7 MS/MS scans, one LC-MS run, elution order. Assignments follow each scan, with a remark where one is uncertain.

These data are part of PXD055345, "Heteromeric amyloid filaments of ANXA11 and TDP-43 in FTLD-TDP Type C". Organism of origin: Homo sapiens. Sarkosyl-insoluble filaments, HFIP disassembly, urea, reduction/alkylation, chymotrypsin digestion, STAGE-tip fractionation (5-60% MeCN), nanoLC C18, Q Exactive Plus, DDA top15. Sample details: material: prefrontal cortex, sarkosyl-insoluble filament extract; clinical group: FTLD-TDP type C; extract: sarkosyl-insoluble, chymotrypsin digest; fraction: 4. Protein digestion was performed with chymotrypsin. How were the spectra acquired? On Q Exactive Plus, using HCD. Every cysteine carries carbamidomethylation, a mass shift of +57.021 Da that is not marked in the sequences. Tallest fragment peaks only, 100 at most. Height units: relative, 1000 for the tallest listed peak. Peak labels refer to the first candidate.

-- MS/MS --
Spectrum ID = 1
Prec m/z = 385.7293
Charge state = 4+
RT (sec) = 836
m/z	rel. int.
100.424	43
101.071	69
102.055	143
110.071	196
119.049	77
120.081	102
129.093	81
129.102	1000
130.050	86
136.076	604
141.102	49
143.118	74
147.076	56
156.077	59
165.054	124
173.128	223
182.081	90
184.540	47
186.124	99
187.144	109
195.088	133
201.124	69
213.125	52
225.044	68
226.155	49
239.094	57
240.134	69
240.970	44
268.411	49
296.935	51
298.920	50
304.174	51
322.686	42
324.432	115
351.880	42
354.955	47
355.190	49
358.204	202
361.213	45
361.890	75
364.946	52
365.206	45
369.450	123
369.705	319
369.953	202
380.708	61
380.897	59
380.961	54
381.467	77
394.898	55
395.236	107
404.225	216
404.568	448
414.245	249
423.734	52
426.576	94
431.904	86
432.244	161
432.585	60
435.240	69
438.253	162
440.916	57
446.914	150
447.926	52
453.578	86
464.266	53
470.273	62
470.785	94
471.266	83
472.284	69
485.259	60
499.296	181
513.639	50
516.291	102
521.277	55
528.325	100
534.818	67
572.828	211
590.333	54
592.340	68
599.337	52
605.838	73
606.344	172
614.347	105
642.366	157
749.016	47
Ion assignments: [(147.076, "y1"), (528.325, "y4"), (642.366, "y5"), (414.245, "y7^2"), (470.785, "y8^2"), (499.296, "y9^2"), (534.818, "y10^2"), (599.337, "y11^2"), (471.266, "y13^3"), (472.284, "b4"), (130.050, "y1-NH3"), (590.333, "y11-H2O^2"), (213.125, "b2-NH3"), (381.467, "precursor-NH3^4"), (101.071, "Imm-Q"), (102.055, "Imm-E")]
Ranking: {"KTIEAGIGKNPRKQ": "90%"}
Modified residues: none
Bonds covered: 9 of 13
Stretches of unproven order: T2-I3, G8-K9, P11-K13

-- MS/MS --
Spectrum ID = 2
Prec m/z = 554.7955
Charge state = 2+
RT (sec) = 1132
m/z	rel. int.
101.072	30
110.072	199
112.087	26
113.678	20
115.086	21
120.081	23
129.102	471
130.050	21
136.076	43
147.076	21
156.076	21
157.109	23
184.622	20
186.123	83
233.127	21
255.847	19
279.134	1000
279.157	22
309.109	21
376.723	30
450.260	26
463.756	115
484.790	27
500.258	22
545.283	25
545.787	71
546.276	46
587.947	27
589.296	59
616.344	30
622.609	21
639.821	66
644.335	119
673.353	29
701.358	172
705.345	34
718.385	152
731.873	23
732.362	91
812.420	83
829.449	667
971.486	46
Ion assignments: [(279.134, "y2"), (644.335, "b6"), (701.358, "b7"), (829.449, "b8"), (463.756, "b9^2"), (812.420, "b8-NH3"), (616.344, "a6"), (545.283, "precursor-H2O^2"), (186.123, "internal GK"), (112.087, "Imm-R-NH3"), (136.076, "Imm-Y"), (545.787, "precursor-H2O^2 M+1")]
Ranking: {"RALSSEGKPY as its M+1 isotope": "80%", "something unlisted": "20%"}

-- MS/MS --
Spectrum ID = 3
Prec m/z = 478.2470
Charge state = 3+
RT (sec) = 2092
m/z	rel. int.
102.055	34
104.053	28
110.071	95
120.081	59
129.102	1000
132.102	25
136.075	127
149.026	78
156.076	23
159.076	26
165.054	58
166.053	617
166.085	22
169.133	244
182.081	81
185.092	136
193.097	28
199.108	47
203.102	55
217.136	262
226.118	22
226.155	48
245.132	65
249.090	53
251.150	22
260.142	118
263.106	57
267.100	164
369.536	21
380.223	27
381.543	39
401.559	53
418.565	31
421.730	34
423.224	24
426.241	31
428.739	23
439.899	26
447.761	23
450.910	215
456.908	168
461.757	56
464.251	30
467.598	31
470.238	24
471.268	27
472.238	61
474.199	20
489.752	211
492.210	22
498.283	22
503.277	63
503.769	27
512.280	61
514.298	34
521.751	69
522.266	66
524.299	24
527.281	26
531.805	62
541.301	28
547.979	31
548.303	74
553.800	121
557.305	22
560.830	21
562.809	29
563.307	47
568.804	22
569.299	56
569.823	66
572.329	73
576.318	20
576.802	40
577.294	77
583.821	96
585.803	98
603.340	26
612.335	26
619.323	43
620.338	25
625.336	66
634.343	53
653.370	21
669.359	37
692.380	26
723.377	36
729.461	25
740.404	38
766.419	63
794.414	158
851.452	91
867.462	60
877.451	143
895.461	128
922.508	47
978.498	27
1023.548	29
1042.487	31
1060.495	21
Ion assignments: [(166.053, "y1"), (267.100, "y2"), (492.210, "y5"), (1060.495, "y10"), (245.132, "b2"), (557.305, "b5"), (421.730, "b7^2"), (471.268, "b8^2"), (548.303, "b10^2"), (583.821, "b11^2"), (634.343, "b12^2"), (203.102, "y2-CH4SO"), (249.090, "y2-H2O"), (474.199, "y5-H2O"), (527.281, "y6-CH4SO"), (1042.487, "y10-H2O"), (521.751, "y10-H2O^2"), (585.803, "y11-H2O^2"), (625.336, "b12-H2O^2"), (217.136, "a2"), (472.238, "precursor-H2O^3"), (226.118, "internal PGA"), (470.238, "internal PSER"), (569.299, "internal PSERV"), (102.055, "Imm-E"), (104.053, "Imm-M")]
Ranking: {"LMKPSERVPGATM[+15.9949]": "99%"}
Modified residues: oxidation on M13
Bonds covered: 8 of 12
Stretches of unproven order: L1-M2, P4-S5, E6-R7, P9-G10

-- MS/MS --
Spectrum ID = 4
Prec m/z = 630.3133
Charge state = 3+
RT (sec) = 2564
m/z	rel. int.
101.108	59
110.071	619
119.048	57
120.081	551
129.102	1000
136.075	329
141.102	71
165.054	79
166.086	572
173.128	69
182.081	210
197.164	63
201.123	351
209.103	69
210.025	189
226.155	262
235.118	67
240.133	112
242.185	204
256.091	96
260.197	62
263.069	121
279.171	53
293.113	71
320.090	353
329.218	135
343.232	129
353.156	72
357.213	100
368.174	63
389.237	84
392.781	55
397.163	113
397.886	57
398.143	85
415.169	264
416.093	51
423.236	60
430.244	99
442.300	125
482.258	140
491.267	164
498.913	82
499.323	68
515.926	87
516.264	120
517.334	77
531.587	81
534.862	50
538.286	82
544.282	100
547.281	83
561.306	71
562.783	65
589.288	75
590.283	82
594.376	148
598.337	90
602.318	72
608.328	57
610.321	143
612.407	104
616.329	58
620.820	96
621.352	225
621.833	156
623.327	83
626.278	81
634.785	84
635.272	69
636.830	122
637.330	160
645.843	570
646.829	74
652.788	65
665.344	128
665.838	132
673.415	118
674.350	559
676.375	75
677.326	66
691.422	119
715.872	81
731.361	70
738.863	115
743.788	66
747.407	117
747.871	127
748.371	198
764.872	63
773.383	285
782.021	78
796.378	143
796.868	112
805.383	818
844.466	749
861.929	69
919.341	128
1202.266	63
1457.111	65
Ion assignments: [(166.086, "y1"), (279.171, "y2"), (242.185, "b2"), (329.218, "b3"), (691.422, "b6"), (610.321, "b11^2"), (645.843, "b12^2"), (674.350, "b13^2"), (747.871, "b14^2"), (805.383, "b15^2"), (861.929, "b16^2"), (673.415, "b6-H2O"), (636.830, "b12-H2O^2"), (637.330, "b12-NH3^2"), (665.344, "b13-H2O^2"), (665.838, "b13-NH3^2"), (738.863, "b14-H2O^2"), (796.378, "b15-H2O^2"), (796.868, "b15-NH3^2"), (101.108, "a1"), (320.090, "internal GM[+15.9949]D"), (110.071, "Imm-H"), (120.081, "Imm-F"), (748.371, "b14^2 M+1")]
Ranking: {"KLSPKHPESNTAGM[+15.9949]DIF as its M+1 isotope": "99%"}
Modified residues: oxidation on M14
Bonds covered: 9 of 16
Stretches of unproven order: K1-L2, P4-H6, P7-T11

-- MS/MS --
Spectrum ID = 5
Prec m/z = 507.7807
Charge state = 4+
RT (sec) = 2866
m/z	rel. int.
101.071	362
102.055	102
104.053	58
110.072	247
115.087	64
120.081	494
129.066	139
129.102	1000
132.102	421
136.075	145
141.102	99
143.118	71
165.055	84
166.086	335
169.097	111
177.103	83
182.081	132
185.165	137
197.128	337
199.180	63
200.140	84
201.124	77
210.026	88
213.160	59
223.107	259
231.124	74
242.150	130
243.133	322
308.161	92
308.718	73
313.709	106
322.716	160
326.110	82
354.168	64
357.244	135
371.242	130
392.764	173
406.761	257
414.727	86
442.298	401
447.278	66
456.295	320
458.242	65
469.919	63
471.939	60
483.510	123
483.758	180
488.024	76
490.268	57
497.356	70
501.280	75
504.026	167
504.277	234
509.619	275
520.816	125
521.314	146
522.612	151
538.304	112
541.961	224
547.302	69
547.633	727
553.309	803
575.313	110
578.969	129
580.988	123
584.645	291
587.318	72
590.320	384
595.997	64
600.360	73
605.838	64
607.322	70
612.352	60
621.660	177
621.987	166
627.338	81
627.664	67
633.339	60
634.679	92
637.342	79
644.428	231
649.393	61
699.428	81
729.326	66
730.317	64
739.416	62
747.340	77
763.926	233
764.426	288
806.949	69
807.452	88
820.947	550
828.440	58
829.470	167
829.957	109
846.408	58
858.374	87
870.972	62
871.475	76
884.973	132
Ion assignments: [(132.102, "y1"), (213.160, "b2"), (497.356, "b4"), (644.428, "b5"), (322.716, "b5^2"), (371.242, "b6^2"), (406.761, "b7^2"), (456.295, "b8^2"), (520.816, "b9^2"), (649.393, "b11^2"), (763.926, "b13^2"), (509.619, "b13^3"), (820.947, "b14^2"), (547.633, "b14^3"), (884.973, "b15^2"), (590.320, "b15^3"), (242.150, "y2-H2O"), (243.133, "y2-NH3"), (313.709, "b5-H2O^2"), (185.165, "a2"), (101.071, "Imm-Q"), (102.055, "Imm-E"), (120.081, "Imm-F"), (521.314, "b9^2 M+1"), (764.426, "b13^2 M+1")]
Ranking: {"IVRKFPAVETRN[+0.9840]NNQQL": "45%", "IVRKFPAVETRNN[+0.9840]NQQL": "45%", "IVRKFPAVETRNNN[+0.9840]QQL": "5%"}
Same sequence; the site is what is uncertain.

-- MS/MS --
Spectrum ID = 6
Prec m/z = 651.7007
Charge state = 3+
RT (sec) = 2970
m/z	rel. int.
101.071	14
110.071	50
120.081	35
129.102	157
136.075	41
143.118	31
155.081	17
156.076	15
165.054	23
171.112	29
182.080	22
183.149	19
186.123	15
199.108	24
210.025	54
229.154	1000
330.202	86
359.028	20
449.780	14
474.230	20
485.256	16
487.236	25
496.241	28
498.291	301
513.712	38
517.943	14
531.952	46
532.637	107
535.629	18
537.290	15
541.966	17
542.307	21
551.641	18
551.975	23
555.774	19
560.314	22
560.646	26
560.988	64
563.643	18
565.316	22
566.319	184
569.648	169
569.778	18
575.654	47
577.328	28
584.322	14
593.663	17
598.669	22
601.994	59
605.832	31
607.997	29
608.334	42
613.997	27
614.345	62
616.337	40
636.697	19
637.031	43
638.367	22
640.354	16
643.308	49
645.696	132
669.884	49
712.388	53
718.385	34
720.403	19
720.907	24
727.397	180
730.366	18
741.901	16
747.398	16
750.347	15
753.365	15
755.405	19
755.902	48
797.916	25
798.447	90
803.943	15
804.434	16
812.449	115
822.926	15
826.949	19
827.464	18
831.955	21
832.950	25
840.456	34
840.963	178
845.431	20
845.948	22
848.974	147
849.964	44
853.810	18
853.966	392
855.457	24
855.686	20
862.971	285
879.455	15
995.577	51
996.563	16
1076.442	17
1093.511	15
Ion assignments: [(229.154, "y2"), (330.202, "y3"), (995.577, "b9"), (498.291, "b9^2"), (577.328, "b11^2"), (605.832, "b12^2"), (669.884, "b13^2"), (727.397, "b14^2"), (755.902, "b15^2"), (812.449, "b16^2"), (862.971, "b17^2"), (855.457, "y17-NH3^2"), (718.385, "b14-H2O^2"), (747.398, "b15-NH3^2"), (803.943, "b16-NH3^2"), (853.966, "b17-H2O^2"), (645.696, "precursor-H2O^3"), (143.118, "internal GL-CO"), (171.112, "internal GL"), (186.123, "internal GK"), (199.108, "internal TP"), (101.071, "Imm-Q")]
Ranking: {"LLQRRAAADSAGKN[+0.9840]GLTPL": "85%", "something unlisted": "15%"}
Modified residues: deamidation on N14
Bonds covered: 8 of 18
Stretches of unproven order: L1-D9, S10-A11, P18-L19

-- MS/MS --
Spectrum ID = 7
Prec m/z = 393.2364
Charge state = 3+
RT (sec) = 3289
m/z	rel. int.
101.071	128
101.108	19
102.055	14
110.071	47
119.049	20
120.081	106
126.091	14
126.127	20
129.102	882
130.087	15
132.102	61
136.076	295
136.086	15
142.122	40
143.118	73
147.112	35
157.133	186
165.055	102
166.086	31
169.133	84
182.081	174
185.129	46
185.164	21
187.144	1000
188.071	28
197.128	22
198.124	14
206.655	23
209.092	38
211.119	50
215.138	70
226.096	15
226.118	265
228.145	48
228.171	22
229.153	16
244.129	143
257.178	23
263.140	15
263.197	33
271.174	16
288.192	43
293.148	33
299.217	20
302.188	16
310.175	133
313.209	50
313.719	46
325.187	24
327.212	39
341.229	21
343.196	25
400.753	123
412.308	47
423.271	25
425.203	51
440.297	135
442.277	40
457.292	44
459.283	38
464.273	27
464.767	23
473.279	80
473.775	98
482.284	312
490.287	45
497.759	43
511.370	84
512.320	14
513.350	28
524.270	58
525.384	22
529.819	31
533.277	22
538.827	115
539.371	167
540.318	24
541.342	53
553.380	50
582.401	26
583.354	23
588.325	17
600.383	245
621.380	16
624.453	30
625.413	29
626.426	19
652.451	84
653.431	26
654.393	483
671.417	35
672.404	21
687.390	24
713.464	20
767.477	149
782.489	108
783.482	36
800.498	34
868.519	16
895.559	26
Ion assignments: [(182.081, "y1"), (310.175, "y2"), (425.203, "y3"), (524.270, "y4"), (482.284, "y8^2"), (538.827, "y9^2"), (215.138, "b2"), (442.277, "b4"), (541.342, "b5"), (271.174, "b5^2"), (868.519, "b8"), (293.148, "y2-NH3"), (473.279, "y8-H2O^2"), (473.775, "y8-NH3^2"), (529.819, "y9-H2O^2"), (197.128, "b2-H2O"), (187.144, "a2"), (513.350, "a5"), (327.212, "internal ARV"), (341.229, "internal LAR"), (343.196, "internal VDK"), (440.297, "internal LARV"), (101.108, "Imm-K"), (136.076, "Imm-Y")]
Ranking: {"TLARVIVDKY": "99%"}
Modified residues: none
Bonds covered: 8 of 9
Stretches of unproven order: A3-R4